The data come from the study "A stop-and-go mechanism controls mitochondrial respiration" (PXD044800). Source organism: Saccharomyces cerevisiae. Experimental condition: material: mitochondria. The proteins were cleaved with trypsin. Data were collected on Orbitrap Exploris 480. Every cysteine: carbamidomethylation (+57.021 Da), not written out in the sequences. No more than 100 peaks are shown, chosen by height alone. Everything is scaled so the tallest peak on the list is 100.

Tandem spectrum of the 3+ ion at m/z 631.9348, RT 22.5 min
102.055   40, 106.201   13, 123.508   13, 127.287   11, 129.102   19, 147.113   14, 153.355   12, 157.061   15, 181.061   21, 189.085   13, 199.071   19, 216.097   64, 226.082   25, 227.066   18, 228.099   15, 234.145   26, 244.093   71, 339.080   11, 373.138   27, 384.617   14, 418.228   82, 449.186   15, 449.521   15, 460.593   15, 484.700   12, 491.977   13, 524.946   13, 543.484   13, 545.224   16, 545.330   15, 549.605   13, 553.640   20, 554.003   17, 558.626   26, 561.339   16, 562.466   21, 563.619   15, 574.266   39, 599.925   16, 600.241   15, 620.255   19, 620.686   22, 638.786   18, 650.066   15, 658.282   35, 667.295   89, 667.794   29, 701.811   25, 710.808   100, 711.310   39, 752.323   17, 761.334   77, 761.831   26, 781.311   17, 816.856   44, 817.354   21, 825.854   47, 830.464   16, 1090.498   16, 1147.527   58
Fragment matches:
y1	147.113
y2	234.145
y4	418.228
y10	1090.498
y11	1147.527
y11(2+)	574.266
y12(2+)	638.786
y13(2+)	667.295
y14(2+)	710.808
y15(2+)	761.334
y16(2+)	825.854
b2	244.093
b3	373.138
y1-H2O	129.102
y13-H2O(2+)	658.282
y14-H2O(2+)	701.811
y15-H2O(2+)	752.323
y16-H2O(2+)	816.856
b2-H2O	226.082
b2-NH3	227.066
a2	216.097
int TS	189.085
imm E	102.055
y13(2+)+i	667.794
y14(2+)+i	711.310
y15(2+)+i	761.831
y16-H2O(2+)+i	817.354
Possible sequences:
1. NEETSGEGGEDKNEPSSK, 99%
Modified residues: none | Monoisotopic mass: 1892.7872 Da | Error: -2.4 ppm | Matched intensity: 67% | Bonds covered: 10 of 17 | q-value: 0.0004 | Protein match: Mitochondrial import inner membrane translocase subunit TIM50 (TIM50, Q02776) | Species: Saccharomyces cerevisiae | Order taken from the database: N1-E2, G9-E14, P15-S16